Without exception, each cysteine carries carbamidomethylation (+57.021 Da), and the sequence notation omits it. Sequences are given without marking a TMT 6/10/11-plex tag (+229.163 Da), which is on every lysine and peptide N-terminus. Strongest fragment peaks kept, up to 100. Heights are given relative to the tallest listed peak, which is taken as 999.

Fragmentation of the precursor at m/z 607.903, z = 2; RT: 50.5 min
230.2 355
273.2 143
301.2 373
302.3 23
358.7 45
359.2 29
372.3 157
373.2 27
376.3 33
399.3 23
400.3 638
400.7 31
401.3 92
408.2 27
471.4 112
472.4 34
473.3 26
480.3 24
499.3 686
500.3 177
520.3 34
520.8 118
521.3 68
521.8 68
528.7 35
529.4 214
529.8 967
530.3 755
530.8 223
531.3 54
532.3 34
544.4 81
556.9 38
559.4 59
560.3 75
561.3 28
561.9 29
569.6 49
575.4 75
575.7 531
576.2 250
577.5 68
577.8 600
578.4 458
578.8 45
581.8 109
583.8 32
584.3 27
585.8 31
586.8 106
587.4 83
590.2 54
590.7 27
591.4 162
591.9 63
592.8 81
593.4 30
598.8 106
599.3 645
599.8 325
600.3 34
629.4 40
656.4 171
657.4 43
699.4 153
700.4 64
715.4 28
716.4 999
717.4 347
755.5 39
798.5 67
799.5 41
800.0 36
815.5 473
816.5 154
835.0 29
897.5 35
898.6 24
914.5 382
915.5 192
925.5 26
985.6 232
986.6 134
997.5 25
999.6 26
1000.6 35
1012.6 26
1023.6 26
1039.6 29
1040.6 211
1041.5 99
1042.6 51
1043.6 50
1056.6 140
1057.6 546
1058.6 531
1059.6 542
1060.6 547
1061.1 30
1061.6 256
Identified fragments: 273.2 is a1, 301.2 is b1, 372.3 is a2, 400.3 is b2, 471.4 is a3, 499.3 is b3, 500.3 is b3 M+1, 520.8 is b6++, 532.3 is y2, 578.4 is b4-H2O, 599.3 is precursor-H2O++, 599.8 is precursor-NH3++, 699.4 is y4-NH3, 700.4 is y4-NH3 M+1, 716.4 is y4, 717.4 is y4 M+1, 798.5 is y5-NH3, 799.5 is y5-NH3 M+1, 815.5 is y5, 816.5 is y5 M+1, 914.5 is y6, 915.5 is y6 M+1, 1012.6 is a6, 1023.6 is b6-NH3, 1040.6 is b6, 1041.5 is b6 M+1
Top hit: AVVPSKR, 95%
Calculated mass: 1213.7912 Da
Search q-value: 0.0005

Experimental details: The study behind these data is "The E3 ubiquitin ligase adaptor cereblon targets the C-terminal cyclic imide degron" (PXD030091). The study covers Homo sapiens and Bos taurus. The study maps C-terminal cyclic imide post-translational modifications in proteins and tests whether the E3 ligase adaptor cereblon recognises them as degrons. Proteomes of tissues (red blood cells, bovine lens) and human cell lines were profiled by TMT-labelled quantitative proteomics to see how cereblon regulates these modifications globally. Recorded for this sample: strain: HEK293T; material: cells. The protein sample was treated with trypsin for digestion. Fragmentation was carried out by CID, with Orbitrap Fusion Lumos as the instrument. Fragments were measured at unit resolution, so match them within 0.5 m/z.